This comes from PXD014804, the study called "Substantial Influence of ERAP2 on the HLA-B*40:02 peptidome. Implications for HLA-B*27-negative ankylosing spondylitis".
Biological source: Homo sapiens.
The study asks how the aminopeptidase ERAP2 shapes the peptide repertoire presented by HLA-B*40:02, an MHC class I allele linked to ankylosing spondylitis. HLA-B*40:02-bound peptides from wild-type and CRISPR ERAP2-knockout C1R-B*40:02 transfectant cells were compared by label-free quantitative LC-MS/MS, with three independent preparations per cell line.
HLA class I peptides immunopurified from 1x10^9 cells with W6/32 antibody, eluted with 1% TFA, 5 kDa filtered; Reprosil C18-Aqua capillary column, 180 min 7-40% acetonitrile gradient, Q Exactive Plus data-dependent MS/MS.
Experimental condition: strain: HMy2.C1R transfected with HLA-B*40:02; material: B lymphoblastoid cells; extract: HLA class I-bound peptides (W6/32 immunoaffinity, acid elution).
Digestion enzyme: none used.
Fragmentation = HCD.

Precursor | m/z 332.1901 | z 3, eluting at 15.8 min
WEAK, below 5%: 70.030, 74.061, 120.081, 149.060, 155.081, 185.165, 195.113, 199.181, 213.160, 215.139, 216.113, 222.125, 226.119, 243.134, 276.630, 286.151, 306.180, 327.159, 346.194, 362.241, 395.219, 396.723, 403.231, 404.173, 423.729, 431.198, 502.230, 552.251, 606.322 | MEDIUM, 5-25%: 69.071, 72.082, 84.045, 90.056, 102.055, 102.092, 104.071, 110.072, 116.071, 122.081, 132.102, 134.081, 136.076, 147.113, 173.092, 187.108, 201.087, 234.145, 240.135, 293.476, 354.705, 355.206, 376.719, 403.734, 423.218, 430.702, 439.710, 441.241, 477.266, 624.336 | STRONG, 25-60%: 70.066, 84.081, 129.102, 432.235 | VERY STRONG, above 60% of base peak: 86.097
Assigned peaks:
147.11	y1 +K
74.06	y1++
234.15	y2 +S
362.24	y3 +K
477.27	y4 +D
624.34	y5 +F
376.72	y6++ +K
441.24	y7++ +E
243.13	b2 +IE
129.10	y1-H2O
606.32	y5-H2O
432.24	y7-H2O++
215.14	a2
84.05	immonium E-H2O
84.08	immonium K-NH3
86.10	immonium L/I
102.06	immonium E
120.08	immonium F
Proposed sequence: IEKFDKSK (near certain)
PTMs: none
Elemental formula: C45H75N11O14
Theoretical neutral mass: 993.5495 Da
Share of listed intensity explained: 48%
Cleavages seen: 7 of 7
Stretches of unproven order: none